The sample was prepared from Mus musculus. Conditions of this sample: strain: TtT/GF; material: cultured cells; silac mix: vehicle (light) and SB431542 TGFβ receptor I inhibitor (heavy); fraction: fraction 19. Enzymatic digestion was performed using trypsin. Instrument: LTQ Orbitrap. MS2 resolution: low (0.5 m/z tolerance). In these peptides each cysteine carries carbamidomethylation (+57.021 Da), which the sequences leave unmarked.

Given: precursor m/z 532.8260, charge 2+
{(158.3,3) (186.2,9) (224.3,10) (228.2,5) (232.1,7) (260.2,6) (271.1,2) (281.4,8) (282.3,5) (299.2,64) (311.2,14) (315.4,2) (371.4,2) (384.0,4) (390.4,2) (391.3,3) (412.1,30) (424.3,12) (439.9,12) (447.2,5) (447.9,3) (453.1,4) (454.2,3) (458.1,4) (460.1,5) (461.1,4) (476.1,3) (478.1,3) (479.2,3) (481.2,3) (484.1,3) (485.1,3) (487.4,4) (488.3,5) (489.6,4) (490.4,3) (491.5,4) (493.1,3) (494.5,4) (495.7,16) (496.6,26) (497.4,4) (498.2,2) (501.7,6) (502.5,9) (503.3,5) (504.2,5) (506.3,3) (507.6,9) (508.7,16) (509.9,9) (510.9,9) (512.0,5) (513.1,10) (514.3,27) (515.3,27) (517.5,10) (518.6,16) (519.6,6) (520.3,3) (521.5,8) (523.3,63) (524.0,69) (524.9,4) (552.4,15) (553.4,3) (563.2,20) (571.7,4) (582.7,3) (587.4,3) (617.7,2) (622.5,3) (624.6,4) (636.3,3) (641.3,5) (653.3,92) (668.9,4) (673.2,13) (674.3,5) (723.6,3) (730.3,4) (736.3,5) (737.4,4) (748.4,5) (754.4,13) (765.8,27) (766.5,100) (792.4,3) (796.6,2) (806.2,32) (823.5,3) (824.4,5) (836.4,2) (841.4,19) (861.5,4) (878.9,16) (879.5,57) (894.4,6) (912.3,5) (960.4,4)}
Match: NALLTQISAK[+6.0201]
Probability correct: 99%
Elemental formula: C40[13C]6H83N13O15
Theoretical neutral mass: 1063.6333 Da
Backbone bonds with an ion: 7 of 9
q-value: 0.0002
Protein: Golgb1 protein (Golgb1, B2RWW2)
Protein's organism: Mus musculus
Neutral mass: 1063.637 Da
Fragment ions: 224.3 is y2+, 311.2 is y3+, 424.3 is y4+, 552.4 is y5+, 653.3 is y6+, 766.5 is y7+, 879.5 is y8+, 186.2 is b2+, 299.2 is b3+, 412.1 is b4+, 513.1 is b5+, 641.3 is b6+, 754.4 is b7+, 841.4 is b8+, 636.3 is y6-NH3+, 748.4 is y7-H2O+, 861.5 is y8-H2O+, 736.3 is b7-H2O+, 823.5 is b8-H2O+, 824.4 is b8-NH3+, 894.4 is b9-H2O+, 271.1 is a3+, 524.0 is prec-H2O++, 553.4 is y5+ iso1